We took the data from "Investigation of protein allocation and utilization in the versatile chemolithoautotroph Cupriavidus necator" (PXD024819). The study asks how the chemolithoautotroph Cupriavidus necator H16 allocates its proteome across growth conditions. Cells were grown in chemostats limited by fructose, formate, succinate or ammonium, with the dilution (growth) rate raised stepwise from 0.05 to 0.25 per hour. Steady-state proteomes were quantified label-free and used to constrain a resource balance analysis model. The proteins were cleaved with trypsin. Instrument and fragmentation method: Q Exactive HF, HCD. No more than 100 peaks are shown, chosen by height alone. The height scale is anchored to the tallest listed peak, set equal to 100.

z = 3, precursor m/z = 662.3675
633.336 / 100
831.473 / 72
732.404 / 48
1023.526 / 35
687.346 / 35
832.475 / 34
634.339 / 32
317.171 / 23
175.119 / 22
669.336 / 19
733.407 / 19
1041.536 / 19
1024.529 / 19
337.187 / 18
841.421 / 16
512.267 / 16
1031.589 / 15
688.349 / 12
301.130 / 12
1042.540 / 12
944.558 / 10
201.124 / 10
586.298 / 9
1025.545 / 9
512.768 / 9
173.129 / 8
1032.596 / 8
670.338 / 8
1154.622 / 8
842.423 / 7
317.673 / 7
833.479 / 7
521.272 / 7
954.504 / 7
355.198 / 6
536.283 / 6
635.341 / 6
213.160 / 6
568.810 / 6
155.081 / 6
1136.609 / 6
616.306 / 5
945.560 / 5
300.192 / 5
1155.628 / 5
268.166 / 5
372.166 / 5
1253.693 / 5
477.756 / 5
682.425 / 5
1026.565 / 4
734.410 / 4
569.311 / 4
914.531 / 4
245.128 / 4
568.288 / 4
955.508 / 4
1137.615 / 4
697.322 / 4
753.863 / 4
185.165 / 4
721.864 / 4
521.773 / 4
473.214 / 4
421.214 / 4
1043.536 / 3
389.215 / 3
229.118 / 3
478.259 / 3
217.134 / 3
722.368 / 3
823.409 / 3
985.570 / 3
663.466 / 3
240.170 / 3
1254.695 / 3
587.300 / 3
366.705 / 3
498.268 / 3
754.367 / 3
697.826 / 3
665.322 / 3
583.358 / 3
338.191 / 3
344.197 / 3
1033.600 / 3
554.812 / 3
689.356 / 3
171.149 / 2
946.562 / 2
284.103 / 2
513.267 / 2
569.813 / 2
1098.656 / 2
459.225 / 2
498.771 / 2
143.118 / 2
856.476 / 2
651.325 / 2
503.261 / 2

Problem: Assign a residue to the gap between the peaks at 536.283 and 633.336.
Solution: The spacing of 97.053 matches proline (P), whose residue mass is 97.053.

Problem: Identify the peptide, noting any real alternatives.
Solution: YHATLTPGLSIVVPFVDR
Confidence in the match: 99%

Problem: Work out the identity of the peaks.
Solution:
155.081 int PG
173.129 int LS-CO
175.119 y1
185.165 int IV-CO
201.124 int LS
213.160 int IV
217.134 int PF-CO
245.128 int PF
268.166 int PGL
300.192 int SIV
301.130 b2
317.171 y5^2+
317.673 y5^2+ M+1
344.197 int VPF
355.198 int PGLS
366.705 y6^2+
372.166 b3
389.215 y3
421.214 b8^2+
459.225 int PFVD
473.214 b4
477.756 b9^2+
478.259 b9^2+ M+1
512.267 b10-H2O^2+
512.768 b10-H2O^2+ M+1
513.267 b10-H2O^2+ M+2
521.272 b10^2+
521.773 b10^2+ M+1
536.283 y4
568.288 b5-H2O
568.810 b11-H2O^2+
569.311 b11-H2O^2+ M+1
569.813 b11-H2O^2+ M+2
586.298 b5
587.300 b5 M+1
616.306 y5-NH3
633.336 y5
634.339 y5 M+1
635.341 y5 M+2
669.336 b6-H2O
670.338 b6-H2O M+1
687.346 b6
688.349 b6 M+1
689.356 b6 M+2
732.404 y6
733.407 y6 M+1
734.410 y6 M+2
823.409 b8-H2O
831.473 y7
832.475 y7 M+1
833.479 y7 M+2
841.421 b8
842.423 b8 M+1
944.558 y8
945.560 y8 M+1
946.562 y8 M+2
954.504 b9
955.508 b9 M+1
1023.526 b10-H2O
1024.529 b10-H2O M+1
1031.589 y9
1032.596 y9 M+1
1033.600 y9 M+2
1041.536 b10
1042.540 b10 M+1
1043.536 b10 M+2
1136.609 b11-H2O
1137.615 b11-H2O M+1
1154.622 b11
1155.628 b11 M+1
1253.693 b12
1254.695 b12 M+1

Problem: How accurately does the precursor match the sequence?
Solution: The m/z calculates to 662.3667, so the error is +1.2 ppm.

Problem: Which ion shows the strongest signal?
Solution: The ion y5 accounts for m/z 633.336: the last 5 residues (PFVDR), charge 1+.